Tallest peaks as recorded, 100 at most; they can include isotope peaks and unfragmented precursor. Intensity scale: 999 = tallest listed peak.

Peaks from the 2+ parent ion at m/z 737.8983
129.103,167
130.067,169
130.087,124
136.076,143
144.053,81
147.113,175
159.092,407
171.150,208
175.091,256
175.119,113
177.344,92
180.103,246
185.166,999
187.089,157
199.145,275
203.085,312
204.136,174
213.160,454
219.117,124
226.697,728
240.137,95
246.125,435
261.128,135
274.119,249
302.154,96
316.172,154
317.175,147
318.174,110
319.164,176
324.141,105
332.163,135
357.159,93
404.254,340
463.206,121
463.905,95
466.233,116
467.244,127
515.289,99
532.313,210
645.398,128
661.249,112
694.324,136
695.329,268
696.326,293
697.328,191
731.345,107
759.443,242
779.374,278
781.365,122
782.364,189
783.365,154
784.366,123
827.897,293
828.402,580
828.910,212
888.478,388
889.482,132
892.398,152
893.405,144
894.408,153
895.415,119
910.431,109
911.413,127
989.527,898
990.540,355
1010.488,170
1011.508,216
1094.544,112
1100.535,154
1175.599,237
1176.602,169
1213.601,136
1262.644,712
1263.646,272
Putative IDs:
  LVSWTENIQGSIK | very strong, 99%
Precursor mass error: -0.5 ppm
Bond coverage: 9 of 12
Measured neutral mass: 1473.782 Da
Residues whose order the peaks leave open: L1-V2, G10-I12
Fragment annotation: 147.113 -> y1, 404.254 -> y4, 532.313 -> y5, 645.398 -> y6, 759.443 -> y7, 888.478 -> y8, 989.527 -> y9, 1175.599 -> y10, 1262.644 -> y11, 213.160 -> b2, 129.103 -> y1-H2O, 130.087 -> y1-NH3, 515.289 -> y5-NH3, 185.166 -> a2, 159.092 -> imm W, 889.482 -> y8 isotope, 1176.602 -> y10 isotope, 1263.646 -> y11 isotope

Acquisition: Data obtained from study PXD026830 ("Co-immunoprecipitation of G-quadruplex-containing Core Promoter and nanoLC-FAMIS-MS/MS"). The sample was sourced from Homo sapiens. Conditions of this sample: strain: HEK293T; material: nuclear extract; extract: pull-down with biotinylated G4-containing core promoter DNA; treatment: vehicle (DMSO). Digestion protease: trypsin. Fragmentation by HCD; spectra measured on Orbitrap Exploris 480.